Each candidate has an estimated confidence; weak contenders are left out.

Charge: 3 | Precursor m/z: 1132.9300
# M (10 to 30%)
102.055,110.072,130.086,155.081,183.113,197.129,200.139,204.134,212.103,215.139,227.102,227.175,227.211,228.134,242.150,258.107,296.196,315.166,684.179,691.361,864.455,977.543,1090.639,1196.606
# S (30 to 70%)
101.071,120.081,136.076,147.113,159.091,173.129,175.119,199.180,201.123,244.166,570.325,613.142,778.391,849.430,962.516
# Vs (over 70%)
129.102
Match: IISLADNHILLWDLQESSSQAVLASSASLEGK as its M+1 isotope [0.90]
Modified residues: none; Theoretical neutral mass: 3394.7620 Da; Species: Homo sapiens; Measured neutral mass: 3395.768 Da (M+1 peak)
Annotation: 101.071 is immonium Q; 102.055 is immonium E; 110.072 is immonium H; 129.102 is y1-H2O; 130.086 is y1-NH3; 147.113 is y1; 159.091 is immonium W; 199.180 is a2; 204.134 is y2; 227.175 is b2; 296.196 is b3-H2O; 315.166 is y3-H2O; 691.361 is y7; 778.391 is y8; 849.430 is y9; 864.455 is b8; 962.516 is y10; 977.543 is b9

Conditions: Species of origin: Homo sapiens. Sample details: material: peripheral blood mononuclear cells; treatment: inflammatory stimulation; extract: nuclear proteins; method: Q Exactive LC-MS/MS. Protein cleavage by trypsin. Peptides were fragmented with HCD.